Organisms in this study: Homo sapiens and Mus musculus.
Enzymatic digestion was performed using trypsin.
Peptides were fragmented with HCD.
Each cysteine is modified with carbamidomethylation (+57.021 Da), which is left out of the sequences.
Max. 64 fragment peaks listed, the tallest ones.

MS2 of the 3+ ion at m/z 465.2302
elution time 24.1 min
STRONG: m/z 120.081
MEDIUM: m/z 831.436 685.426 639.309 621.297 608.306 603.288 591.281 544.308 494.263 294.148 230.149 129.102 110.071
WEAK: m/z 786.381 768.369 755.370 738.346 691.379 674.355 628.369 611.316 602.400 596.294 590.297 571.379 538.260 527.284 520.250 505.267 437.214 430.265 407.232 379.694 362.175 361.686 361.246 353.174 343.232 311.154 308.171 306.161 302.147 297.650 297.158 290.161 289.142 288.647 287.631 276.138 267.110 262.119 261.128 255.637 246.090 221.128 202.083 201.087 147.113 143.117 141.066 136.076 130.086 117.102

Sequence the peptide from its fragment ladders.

For precursor m/z 465.2302 and charge 3+: neutral mass 1392.669 Da.

Starting from water plus a proton (19.018), the y series reads from the C-terminus:
y1 147.113: +128.095 = K
y2 294.148: +147.035 = M(+15.99)
y3 407.232: +113.084 = L/I
y4 494.263: +87.031 = S
y5 608.306: +114.043 = N
y6 755.370: +147.064 = F
Remainder from the last y ion to MH+: 638.31 = an open gap

In the b series, reading runs from the N-terminus and begins at a proton (1.007):
b ion 308.171: +307.164 = an open gap
b ion 437.214: +129.043 = E
b ion 538.260: +101.046 = T
b ion 639.309: +101.049 = T
b ion 786.381: +147.072 = F

Combined: <gap 307.164>ETTFNSLM(+15.99)K. These steps give only the mass of each gap. L is written for L/I.

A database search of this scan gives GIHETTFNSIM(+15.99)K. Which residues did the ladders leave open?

307.164: GIH, 307.164 by calculation
Calculated mass 1392.671 Da; observed 1392.669 Da.

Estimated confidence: 99%
Ions assigned: 120.081 (imm F) | 294.148 (y2+) | 608.306 (y5+) | 621.297 (b6-H2O+) | 494.263 (y4+) | 639.309 (b6+) | 544.308 (y5-CH4SO+) | 129.102 (y1-H2O+) | 110.071 (imm H) | 230.149 (y2-CH4SO+) | 603.288 (y10-H2O++) | 591.281 (y5-NH3+) | 430.265 (y4-CH4SO+) | 147.113 (y1+) | 437.214 (b4+) | 308.171 (b3+) | 407.232 (y3+) | 538.260 (b5+) | 143.117 (a2+) | 267.110 (internal HE) | 738.346 (y6-NH3+) | 755.370 (y6+) | 520.250 (b5-H2O+) | 130.086 (y1-NH3+) | 768.369 (b7-H2O+) | 590.297 (y5-H2O+) | 311.154 (b6-H2O++) | 262.119 (internal FN) | 786.381 (b7+) | 611.316 (a6+) | 691.379 (y6-CH4SO+) | 290.161 (b3-H2O+) | 202.083 (internal NS) | 261.128 (internal IM(+15.99)) | 343.232 (y3-CH4SO+) | 276.138 (y2-H2O+)